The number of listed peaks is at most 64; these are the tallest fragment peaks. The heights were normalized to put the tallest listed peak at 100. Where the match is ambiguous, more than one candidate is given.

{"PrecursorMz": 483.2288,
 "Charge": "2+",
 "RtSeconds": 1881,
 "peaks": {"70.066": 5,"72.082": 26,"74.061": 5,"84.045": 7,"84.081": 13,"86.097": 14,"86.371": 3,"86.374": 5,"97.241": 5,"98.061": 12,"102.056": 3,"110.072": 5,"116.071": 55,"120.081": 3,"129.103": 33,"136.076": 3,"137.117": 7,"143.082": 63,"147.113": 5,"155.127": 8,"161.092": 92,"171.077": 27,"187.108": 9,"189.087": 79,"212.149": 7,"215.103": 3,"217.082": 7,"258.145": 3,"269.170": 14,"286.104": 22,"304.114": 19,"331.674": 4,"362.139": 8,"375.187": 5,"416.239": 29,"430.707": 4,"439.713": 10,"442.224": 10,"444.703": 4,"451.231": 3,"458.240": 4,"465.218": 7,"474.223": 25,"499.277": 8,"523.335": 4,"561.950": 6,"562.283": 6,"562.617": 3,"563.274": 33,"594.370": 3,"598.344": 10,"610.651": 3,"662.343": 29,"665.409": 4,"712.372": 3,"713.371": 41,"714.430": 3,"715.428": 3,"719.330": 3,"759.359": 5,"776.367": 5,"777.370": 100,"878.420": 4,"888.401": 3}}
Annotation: y7 at 777.370 | a2 at 161.092 | b2 at 189.087 | y7-CH4SO at 713.371 | y5 at 563.274 | y4 at 416.239 | y6 at 662.343 | b2-H2O at 171.077 | immonium V at 72.082 | precursor-H2O^2 at 474.223 | b3-H2O at 286.104 | b3 at 304.114 | y3 at 269.170 | y8^2 at 439.713 | y6-CH4SO at 598.344 | int(DV-CO) at 187.108 | y1 at 155.127 | y5-CH4SO at 499.277 | int(DVM[Oxidation]) at 362.139 | y2 at 212.149 | y1-H2O at 137.117 | int(TD) at 217.082 | immonium T at 74.061 | y7-H2O at 759.359 | y8-H2O^2 at 430.707 | y6^2 at 331.674 | y8 at 878.420 | immonium F at 120.081 | int(DV) at 215.103 | precursor-CH4SO^2 at 451.231
Proposed peptide: STDVM[Oxidation]FGGK[Label:13C(6)15N(2)] [0.99]
PTMs: oxidation on M5 and a heavy SILAC label on K9
Chemical formula: C34[13C]6H64N8[15N]2O15S
Precursor error: +1.6 ppm
Cleavages seen: 8 of 8
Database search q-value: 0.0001
Measured neutral mass: 964.443 Da

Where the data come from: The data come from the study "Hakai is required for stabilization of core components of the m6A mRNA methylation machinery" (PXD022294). The biological material was derived from Drosophila melanogaster. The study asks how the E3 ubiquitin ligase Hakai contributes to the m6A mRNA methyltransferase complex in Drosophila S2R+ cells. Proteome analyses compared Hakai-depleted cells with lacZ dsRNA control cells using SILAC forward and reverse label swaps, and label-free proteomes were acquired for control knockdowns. The sample: strain: S2R+; material: cells; silac mix: Hakai knockdown (heavy) vs lacZ control knockdown (light), forward. Peptides were generated by digestion with trypsin. Note that the data were acquired on Q Exactive Plus with HCD fragmentation.